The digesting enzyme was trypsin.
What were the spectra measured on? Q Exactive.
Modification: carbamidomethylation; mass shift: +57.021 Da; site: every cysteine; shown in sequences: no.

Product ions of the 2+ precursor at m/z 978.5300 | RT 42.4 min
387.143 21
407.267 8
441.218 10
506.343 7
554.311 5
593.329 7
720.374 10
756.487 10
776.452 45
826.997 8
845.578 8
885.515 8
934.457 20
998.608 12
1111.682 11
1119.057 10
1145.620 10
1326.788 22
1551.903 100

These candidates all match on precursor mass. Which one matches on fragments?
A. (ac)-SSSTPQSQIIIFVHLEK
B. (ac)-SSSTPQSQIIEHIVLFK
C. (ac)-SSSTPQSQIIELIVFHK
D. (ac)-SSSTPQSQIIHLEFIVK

Option B. For the b and y ions, the match counts are 6 for A, 9 for B, 7 for C and 7 for D.

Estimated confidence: 0.99
Fragment ions: y3 407.267; y4 506.343; y6 756.487; y13^2 776.452; y7 885.515; y8 998.608; y9 1111.682; y11 1326.788; y13 1551.903